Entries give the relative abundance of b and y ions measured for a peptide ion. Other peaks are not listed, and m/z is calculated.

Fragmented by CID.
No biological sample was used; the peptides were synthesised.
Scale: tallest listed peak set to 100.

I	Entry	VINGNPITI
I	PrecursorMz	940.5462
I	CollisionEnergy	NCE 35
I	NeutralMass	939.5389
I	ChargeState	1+
327.2027: 2 = b3,
443.2864: 62 = y4,
498.2671: 46 = b5,
557.3293: 10 = y5,
595.3198: 11 = b6,
614.3508: 5 = y6,
708.4039: 68 = b7,
728.3937: 32 = y7,
809.4516: 100 = b8,
841.4778: 2 = y8
//

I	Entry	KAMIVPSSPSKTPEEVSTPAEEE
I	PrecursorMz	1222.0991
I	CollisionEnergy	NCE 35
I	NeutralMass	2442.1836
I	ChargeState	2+
406.1456: 1 = y3,
444.2639: 4 = b4,
477.1827: 1 = y4,
543.3323: 42 = b5,
574.2355: 80 = y5,
614.3419: 1 = b12(2+),
640.3851: 2 = b6,
675.2832: 12 = y6,
723.3358: 1 = y13(2+),
727.3896: 6 = b14(2+),
727.4171: 6 = b7,
762.3152: 7 = y7,
791.9109: 1 = b15(2+),
814.4492: 17 = b8,
815.3781: 3 = y15(2+),
841.4451: 2 = b16(2+),
858.8942: 1 = y16(2+),
861.3836: 4 = y8,
884.9611: 2 = b17(2+),
902.4102: 1 = y17(2+),
911.5019: 3 = b9,
935.4850: 16 = b18(2+),
950.9365: 3 = y18(2+),
984.0114: 3 = b19(2+),
990.4262: 5 = y9,
998.5339: 4 = b10,
1000.4708: 1 = y19(2+),
1019.5299: 11 = b20(2+),
1084.0511: 35 = b21(2+),
1119.4688: 1 = y10,
1122.5331: 2 = y21(2+),
1126.6289: 16 = b11,
1148.5725: 53 = b22(2+),
1158.0516: 11 = y22(2+),
1227.6765: 4 = b12,
1317.5692: 8 = y12,
1324.7294: 1 = b13,
1445.6642: 3 = y13,
1453.7720: 11 = b14,
1532.6963: 1 = y14,
1582.8146: 17 = b15,
1629.7490: 23 = y15,
1681.8829: 44 = b16,
1716.7810: 6 = y16,
1768.9149: 15 = b17,
1803.8131: 4 = y17,
1869.9626: 70 = b18,
1900.8658: 100 = y18,
1967.0154: 1 = b19,
1999.9342: 10 = y19
//

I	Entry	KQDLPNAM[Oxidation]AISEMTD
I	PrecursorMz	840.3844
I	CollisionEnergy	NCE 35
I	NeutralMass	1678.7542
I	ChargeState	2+
235.0925: 1 = y2,
257.1608: 1 = b2,
366.1329: 10 = y3,
372.1878: 4 = b3,
384.2060: 1 = b7(2+),
485.2718: 44 = b4,
493.2422: 1 = b9(2+),
495.1755: 4 = y4,
549.7842: 4 = b10(2+),
582.2076: 33 = y5,
582.3246: 33 = b5,
593.3002: 1 = b11(2+),
657.8215: 15 = b12(2+),
695.2916: 12 = y6,
696.3675: 10 = b6,
723.3418: 27 = b13(2+),
766.3287: 17 = y7,
767.4046: 22 = b7,
773.8657: 93 = b14(2+),
913.3641: 12 = y8,
914.4400: 27 = b8,
984.4012: 7 = y9,
985.4772: 16 = b9,
1098.4442: 100 = y10,
1098.5612: 100 = b10,
1185.5933: 16 = b11,
1195.4969: 85 = y11,
1308.5811: 5 = y12,
1314.6359: 22 = b12,
1423.6079: 2 = y13,
1445.6763: 10 = b13,
1546.7240: 1 = b14,
1551.6665: 1 = y14
//

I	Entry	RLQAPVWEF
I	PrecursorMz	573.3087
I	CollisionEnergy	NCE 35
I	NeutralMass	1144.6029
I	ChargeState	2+
166.0863: 7 = y1,
235.1477: 1 = b4(2+),
270.1924: 1 = b2,
283.6741: 1 = b5(2+),
295.1288: 7 = y2,
333.2083: 1 = b6(2+),
398.2510: 8 = b3,
426.2480: 12 = b7(2+),
469.2881: 16 = b4,
481.2082: 18 = y3,
490.7693: 100 = b8(2+),
580.2766: 1 = y4,
665.4093: 25 = b6,
677.3293: 12 = y5,
748.3665: 5 = y6,
851.4886: 30 = b7,
876.4250: 1 = y7,
980.5312: 28 = b8,
989.5091: 1 = y8
//

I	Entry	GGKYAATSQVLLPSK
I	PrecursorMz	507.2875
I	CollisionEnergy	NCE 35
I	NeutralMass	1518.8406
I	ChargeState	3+
147.1128: 1 = y1,
222.6445: 1 = y4(2+),
234.1448: 1 = y2,
239.1264: 1 = b5(2+),
243.1452: 8 = b3,
274.6450: 1 = b6(2+),
279.1865: 2 = y5(2+),
325.1689: 2 = b7(2+),
328.7207: 8 = y6(2+),
331.1976: 42 = y3,
368.6848: 6 = b8(2+),
392.7500: 7 = y7(2+),
406.2085: 1 = b4,
432.7141: 30 = b9(2+),
436.2660: 11 = y8(2+),
444.2816: 52 = y4,
477.2456: 8 = b5,
486.7899: 36 = y9(2+),
522.3084: 3 = y10(2+),
538.7904: 73 = b11(2+),
548.2827: 10 = b6,
557.3657: 100 = y5,
595.3324: 33 = b12(2+),
639.3586: 6 = y12(2+),
643.8588: 3 = b13(2+),
649.3304: 13 = b7,
656.4341: 36 = y6,
687.3748: 13 = b14(2+),
703.4061: 3 = y13(2+),
731.9169: 1 = y14(2+),
736.3624: 6 = b8,
784.4927: 8 = y7,
864.4210: 7 = b9,
871.5247: 2 = y8,
963.4894: 2 = b10,
972.5724: 1 = y9,
1043.6095: 1 = y10,
1076.5735: 1 = b11,
1114.6466: 1 = y11,
1189.6576: 1 = b12
//

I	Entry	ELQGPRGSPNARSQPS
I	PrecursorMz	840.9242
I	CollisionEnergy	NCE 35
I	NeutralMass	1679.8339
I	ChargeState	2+
243.1339: 1 = b2,
331.1612: 1 = y3,
371.1925: 3 = b3,
413.2143: 1 = b8(2+),
418.1932: 1 = y4,
428.2140: 1 = b4,
428.7172: 1 = y8(2+),
472.2332: 1 = y9(2+),
525.2667: 1 = b5,
554.2807: 1 = b11(2+),
574.2944: 5 = y5,
578.7945: 1 = y11(2+),
627.3209: 8 = y12(2+),
632.3312: 27 = b12(2+),
645.3315: 7 = y6,
655.8316: 13 = y13(2+),
675.8473: 18 = b13(2+),
681.3679: 9 = b6,
719.8609: 7 = y14(2+),
738.3893: 3 = b7,
739.8766: 25 = b14(2+),
759.3744: 3 = y7,
776.4030: 100 = y15(2+),
788.4030: 21 = b15(2+),
825.4213: 16 = b8,
856.4272: 21 = y8,
922.4741: 1 = b9,
943.4592: 7 = y9,
1000.4807: 26 = y10,
1036.5171: 6 = b10,
1107.5542: 7 = b11,
1156.5818: 1 = y11,
1253.6345: 1 = y12,
1263.6553: 1 = b12,
1350.6873: 1 = b13,
1478.7458: 1 = b14,
1551.7986: 1 = y15
//

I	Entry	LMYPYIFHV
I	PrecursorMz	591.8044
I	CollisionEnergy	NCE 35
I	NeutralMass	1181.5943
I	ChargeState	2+
245.1318: 30 = b2,
255.1452: 1 = y2,
258.1525: 1 = y4(2+),
339.6841: 1 = y5(2+),
388.2105: 3 = y6(2+),
402.2136: 4 = y3,
408.1952: 26 = b3,
469.7422: 88 = y7(2+),
505.2479: 1 = b4,
515.2977: 2 = y4,
533.2650: 3 = b8(2+),
668.3112: 1 = b5,
678.3610: 3 = y5,
775.4138: 100 = y6,
781.3953: 4 = b6,
928.4637: 1 = b7,
938.4771: 72 = y7,
1065.5226: 1 = b8,
1069.5176: 2 = y8
//

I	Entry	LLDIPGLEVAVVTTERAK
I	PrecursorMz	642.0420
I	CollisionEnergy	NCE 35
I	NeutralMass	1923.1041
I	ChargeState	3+
218.1499: 1 = y2,
227.1754: 6 = b2,
252.1505: 1 = y4(2+),
342.2024: 12 = b3,
353.1981: 1 = y6(2+),
374.2510: 1 = y3,
452.2665: 1 = y8(2+),
455.2864: 7 = b4,
487.7851: 1 = y9(2+),
503.2936: 1 = y4,
537.3193: 1 = y10(2+),
601.8406: 1 = y11(2+),
604.3413: 2 = y5,
609.3607: 1 = b6,
658.3826: 1 = y12(2+),
686.8934: 1 = y13(2+),
705.3890: 1 = y6,
722.4447: 1 = b7,
735.4197: 85 = y14(2+),
791.9618: 9 = y15(2+),
849.4753: 100 = y16(2+),
851.4873: 2 = b8,
889.5065: 1 = b17(2+),
903.5258: 1 = y8,
906.0173: 5 = y17(2+),
950.5557: 1 = b9,
974.5629: 1 = y9,
1021.5928: 1 = b10,
1073.6313: 1 = y10,
1120.6613: 1 = b11,
1219.7296: 1 = b12,
1320.7773: 1 = b13
//

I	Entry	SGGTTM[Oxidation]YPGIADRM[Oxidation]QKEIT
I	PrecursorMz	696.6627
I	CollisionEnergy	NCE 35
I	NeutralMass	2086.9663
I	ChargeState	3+
202.0822: 1 = b3,
233.1496: 1 = y2,
303.1299: 5 = b4,
309.6765: 1 = y5(2+),
362.1922: 1 = y3,
383.1942: 1 = y6(2+),
404.1776: 2 = b5,
461.2448: 4 = y7(2+),
490.2871: 1 = y4,
518.7582: 3 = y8(2+),
551.2130: 3 = b6,
554.2768: 9 = y9(2+),
610.8188: 2 = y10(2+),
618.3457: 8 = y5,
639.3295: 5 = y11(2+),
687.8559: 24 = y12(2+),
714.2763: 3 = b7,
735.8212: 1 = b14(2+),
765.3811: 1 = y6,
769.3876: 71 = y13(2+),
799.8505: 3 = b15(2+),
811.3291: 7 = b8,
842.9053: 76 = y14(2+),
863.8980: 1 = b16(2+),
868.3505: 1 = b9,
893.4291: 100 = y15(2+),
921.4822: 2 = y7,
928.4193: 5 = b17(2+),
943.9529: 9 = y16(2+),
972.4637: 14 = y17(2+),
981.4346: 5 = b10,
984.9613: 9 = b18(2+),
1000.9744: 2 = y18(2+),
1036.5092: 1 = y8,
1052.4717: 1 = b11,
1107.5463: 1 = y9,
1167.4987: 1 = b12,
1220.6304: 1 = y10,
1277.6519: 1 = y11
//